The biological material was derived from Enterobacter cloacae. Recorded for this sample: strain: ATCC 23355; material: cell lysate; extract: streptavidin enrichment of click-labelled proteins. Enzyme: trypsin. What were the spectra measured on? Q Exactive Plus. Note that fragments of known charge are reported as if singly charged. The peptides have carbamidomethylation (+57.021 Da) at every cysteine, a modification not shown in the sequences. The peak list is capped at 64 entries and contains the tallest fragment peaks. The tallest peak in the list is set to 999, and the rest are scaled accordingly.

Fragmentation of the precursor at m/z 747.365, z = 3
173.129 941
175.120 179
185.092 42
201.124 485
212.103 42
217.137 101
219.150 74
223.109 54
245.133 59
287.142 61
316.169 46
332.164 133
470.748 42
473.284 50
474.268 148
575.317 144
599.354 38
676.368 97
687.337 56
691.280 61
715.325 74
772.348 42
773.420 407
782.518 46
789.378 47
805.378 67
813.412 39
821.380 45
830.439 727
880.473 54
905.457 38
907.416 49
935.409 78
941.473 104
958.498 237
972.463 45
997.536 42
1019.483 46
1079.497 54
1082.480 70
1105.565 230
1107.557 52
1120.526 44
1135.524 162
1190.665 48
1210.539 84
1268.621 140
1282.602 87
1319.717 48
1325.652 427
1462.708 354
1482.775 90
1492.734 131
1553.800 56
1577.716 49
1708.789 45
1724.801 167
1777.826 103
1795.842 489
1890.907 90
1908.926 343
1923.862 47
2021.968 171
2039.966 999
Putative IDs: {"TVMLAFDHGYFQGPTTGLER": "99%"}
Cleavages seen: 16 of 19; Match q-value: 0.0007; Precursor neutral mass: 2239.073 Da; Residues whose order the peaks leave open: T1-V2, G17-E19
What each peak is:
173.129 a2+
175.120 y1+
201.124 b2+
217.137 internal ML-CO
245.133 internal ML
316.169 internal MLA
332.164 b3+
470.748 y9-H2O++
474.268 y4+
575.317 y5+
676.368 y6+
773.420 y7+
789.378 y14++
813.412 y8-NH3+
830.439 y8+
941.473 y9-NH3+
958.498 y9+
972.463 b9+
1105.565 y10+
1135.524 b10+
1268.621 y11+
1282.602 b11+
1325.652 y12+
1462.708 y13+
1724.801 y15+
1777.826 y16-H2O+
1795.842 y16+
1890.907 y17-H2O+
1908.926 y17+
2021.968 y18-H2O+
2039.966 y18+